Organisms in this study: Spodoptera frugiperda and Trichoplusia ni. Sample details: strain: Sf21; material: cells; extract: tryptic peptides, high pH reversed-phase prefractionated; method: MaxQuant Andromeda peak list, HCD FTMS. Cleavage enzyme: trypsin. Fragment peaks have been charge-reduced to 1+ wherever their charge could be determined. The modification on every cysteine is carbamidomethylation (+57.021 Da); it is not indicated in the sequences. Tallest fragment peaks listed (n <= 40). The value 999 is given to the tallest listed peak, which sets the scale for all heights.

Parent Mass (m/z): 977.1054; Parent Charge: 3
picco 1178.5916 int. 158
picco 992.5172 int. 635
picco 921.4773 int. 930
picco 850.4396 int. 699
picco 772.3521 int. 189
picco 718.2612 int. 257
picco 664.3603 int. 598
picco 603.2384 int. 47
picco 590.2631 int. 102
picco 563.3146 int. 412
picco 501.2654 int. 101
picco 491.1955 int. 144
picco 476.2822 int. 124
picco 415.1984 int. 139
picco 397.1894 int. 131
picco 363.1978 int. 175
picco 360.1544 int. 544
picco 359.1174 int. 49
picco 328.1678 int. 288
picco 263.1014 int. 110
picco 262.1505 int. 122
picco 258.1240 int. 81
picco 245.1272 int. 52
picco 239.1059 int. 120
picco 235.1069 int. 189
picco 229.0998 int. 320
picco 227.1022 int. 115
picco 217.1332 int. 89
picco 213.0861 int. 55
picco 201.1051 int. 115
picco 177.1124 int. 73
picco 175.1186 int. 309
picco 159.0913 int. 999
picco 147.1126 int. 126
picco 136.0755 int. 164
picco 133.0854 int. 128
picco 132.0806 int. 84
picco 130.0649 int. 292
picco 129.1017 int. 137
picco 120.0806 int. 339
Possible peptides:
1. DFPMVSIEDPFDQDDWAAWTSLTSR	firm, 99%
Precursor error: +1.1 ppm
Observed mass: 2928.294 Da
Peak labels:
120.0806  F immonium
159.0913  W immonium
175.1186  y1
201.1051  int. PM-CO
213.0861  int. DP
229.0998  int. PM
235.1069  a2
245.1272  y2-NH3
258.1240  int. WA
262.1505  y2
263.1014  b2
328.1678  int. PMV
359.1174  int. DQD
360.1544  b3
363.1978  y3
415.1984  int. PMVS
476.2822  y4
491.1955  b4
563.3146  y5
590.2631  b5
603.2384  int. PFDQD
664.3603  y6
718.2612  int. PFDQDD
850.4396  y7
921.4773  y8
992.5172  y9
1178.5916  y10